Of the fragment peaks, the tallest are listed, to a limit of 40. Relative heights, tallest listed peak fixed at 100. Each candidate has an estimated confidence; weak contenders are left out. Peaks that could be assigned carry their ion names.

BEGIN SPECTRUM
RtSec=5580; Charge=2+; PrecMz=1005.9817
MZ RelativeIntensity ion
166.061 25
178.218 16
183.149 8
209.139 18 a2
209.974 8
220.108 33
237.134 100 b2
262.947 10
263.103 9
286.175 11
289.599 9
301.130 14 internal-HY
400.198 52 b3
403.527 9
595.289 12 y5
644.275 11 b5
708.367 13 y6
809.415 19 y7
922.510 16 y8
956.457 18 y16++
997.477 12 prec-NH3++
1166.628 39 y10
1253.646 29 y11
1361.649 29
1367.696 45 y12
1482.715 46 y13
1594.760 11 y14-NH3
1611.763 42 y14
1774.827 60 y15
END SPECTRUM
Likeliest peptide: VHYEN[Deamidated]NSPFLTITSMTR
Match confidence: 98%
Modified residues: deamidation on N5; Elemental formula: C88H135N23O29S; Monoisotopic mass: 2009.9517 Da; Matched intensity: 77%; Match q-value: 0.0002; Species: Homo sapiens; Observed mass: 2009.949 Da

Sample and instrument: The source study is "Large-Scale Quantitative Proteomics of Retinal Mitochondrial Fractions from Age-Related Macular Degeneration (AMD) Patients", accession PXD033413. Sample: Homo sapiens. Protease used: trypsin. MS/MS acquired on Orbitrap Fusion Lumos.